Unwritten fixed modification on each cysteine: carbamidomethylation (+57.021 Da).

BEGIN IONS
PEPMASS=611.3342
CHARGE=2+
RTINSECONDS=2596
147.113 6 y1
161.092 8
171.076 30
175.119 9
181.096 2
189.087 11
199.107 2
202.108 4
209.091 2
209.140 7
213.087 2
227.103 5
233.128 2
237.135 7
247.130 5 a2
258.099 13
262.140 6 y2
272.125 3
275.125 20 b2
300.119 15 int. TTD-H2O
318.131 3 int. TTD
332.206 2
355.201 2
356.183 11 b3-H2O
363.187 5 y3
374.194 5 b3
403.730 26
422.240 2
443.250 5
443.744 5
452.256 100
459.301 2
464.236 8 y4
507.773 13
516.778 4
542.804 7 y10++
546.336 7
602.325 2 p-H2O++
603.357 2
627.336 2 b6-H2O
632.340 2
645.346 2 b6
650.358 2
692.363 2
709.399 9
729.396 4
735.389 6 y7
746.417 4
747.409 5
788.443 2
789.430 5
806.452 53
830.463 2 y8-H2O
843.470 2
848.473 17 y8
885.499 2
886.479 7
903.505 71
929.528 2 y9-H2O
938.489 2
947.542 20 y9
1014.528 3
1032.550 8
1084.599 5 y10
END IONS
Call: HHVLGTITTDK
Confidence: very strong, 99%
Elemental formula: C53H88N16O17
Explained intensity: 24%
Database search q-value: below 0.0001
Observed mass: 1220.654 Da
Stretches of unproven order: G5-T6

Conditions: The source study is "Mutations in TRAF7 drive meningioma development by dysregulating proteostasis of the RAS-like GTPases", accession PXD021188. Origin (species): Homo sapiens. Protease for the digest: trypsin. The peptides were measured on Q Exactive HF.